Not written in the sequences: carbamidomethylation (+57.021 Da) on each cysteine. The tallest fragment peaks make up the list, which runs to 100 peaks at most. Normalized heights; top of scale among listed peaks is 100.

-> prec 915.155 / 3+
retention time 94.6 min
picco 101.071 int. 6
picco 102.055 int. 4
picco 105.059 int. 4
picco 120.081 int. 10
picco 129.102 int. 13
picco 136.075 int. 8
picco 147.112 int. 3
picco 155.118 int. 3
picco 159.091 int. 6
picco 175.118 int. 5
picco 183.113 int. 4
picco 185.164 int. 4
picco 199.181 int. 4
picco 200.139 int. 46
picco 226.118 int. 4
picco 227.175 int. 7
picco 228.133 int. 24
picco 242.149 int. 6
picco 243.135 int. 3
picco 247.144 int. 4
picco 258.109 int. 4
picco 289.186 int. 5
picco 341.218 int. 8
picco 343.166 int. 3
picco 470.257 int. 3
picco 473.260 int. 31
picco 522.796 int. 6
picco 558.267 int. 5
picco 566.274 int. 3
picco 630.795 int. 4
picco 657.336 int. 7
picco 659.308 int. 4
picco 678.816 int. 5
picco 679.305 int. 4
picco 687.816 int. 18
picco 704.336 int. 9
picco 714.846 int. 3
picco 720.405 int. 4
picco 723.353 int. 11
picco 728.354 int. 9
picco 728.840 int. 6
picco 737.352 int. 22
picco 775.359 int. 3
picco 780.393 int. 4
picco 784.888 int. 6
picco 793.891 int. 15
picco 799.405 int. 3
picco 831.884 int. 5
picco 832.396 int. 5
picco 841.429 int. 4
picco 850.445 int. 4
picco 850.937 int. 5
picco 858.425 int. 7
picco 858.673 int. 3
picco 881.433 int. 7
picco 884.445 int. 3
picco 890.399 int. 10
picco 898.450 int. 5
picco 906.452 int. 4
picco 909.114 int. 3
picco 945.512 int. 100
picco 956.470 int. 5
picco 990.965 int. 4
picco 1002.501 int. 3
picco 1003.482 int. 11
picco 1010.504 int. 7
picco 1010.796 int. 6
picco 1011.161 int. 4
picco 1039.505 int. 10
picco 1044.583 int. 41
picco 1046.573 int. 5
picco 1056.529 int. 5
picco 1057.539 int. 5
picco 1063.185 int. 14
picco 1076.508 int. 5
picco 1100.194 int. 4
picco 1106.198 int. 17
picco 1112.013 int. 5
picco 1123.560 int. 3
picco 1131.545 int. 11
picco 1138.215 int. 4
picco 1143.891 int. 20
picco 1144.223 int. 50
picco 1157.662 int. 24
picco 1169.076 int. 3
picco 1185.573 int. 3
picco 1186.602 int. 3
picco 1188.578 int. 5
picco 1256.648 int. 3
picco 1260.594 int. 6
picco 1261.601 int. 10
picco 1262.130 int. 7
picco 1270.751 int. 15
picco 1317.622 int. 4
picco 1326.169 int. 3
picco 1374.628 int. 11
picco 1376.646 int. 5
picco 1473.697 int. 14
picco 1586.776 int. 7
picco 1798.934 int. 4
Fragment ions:
imm Q 101.071
imm E 102.055
imm F 120.081
y1-H2O 129.102
y1 147.112
int LI-CO 199.181
y2-H2O 200.139
int PQ 226.118
int LI 227.175
int LQ 242.149
int EL 243.135
int VF 247.144
int QE 258.109
y3 289.186
y9 2+ 473.260
y10 2+ 522.796
int PQNFA 558.267
b10 2+ 566.274
b11 2+ 630.795
int PQNFAV 657.336
b12 2+ 659.308
b13-H2O 2+ 678.816
b13-NH3 2+ 679.305
b13 2+ 687.816
b6 704.336
y7 720.405
b14-H2O 2+ 728.354
b14-NH3 2+ 728.840
b14 2+ 737.352
b15-H2O 2+ 784.888
b15 2+ 793.891
b16-H2O 2+ 841.429
b16 2+ 850.445
b8 890.399
y9 945.512
b9 1003.482
y10 1044.583
b10 1131.545
y11 1157.662
b11 1260.594
y12 1270.751
b13 1374.628
b14 1473.697
b15 1586.776
b17 1798.934
Match: GERVFDGELQEGGVLIVPQNFAVAAK, almost certain
PTMs: none
Formula: C123H195N33O38
Bond coverage: 14 of 25
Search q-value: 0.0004
Specificity: one end was not made by the enzyme
Order not fixed by the main ion series: G1-D6, G7-E8, P18-Q19, N20-V23

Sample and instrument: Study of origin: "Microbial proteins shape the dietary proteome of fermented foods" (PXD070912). Sample details: material: tempeh; extract: SDS lysate, S-Trap tryptic peptides. Proteins were digested with trypsin. Note that the data were acquired on Orbitrap Exploris 480 with HCD fragmentation.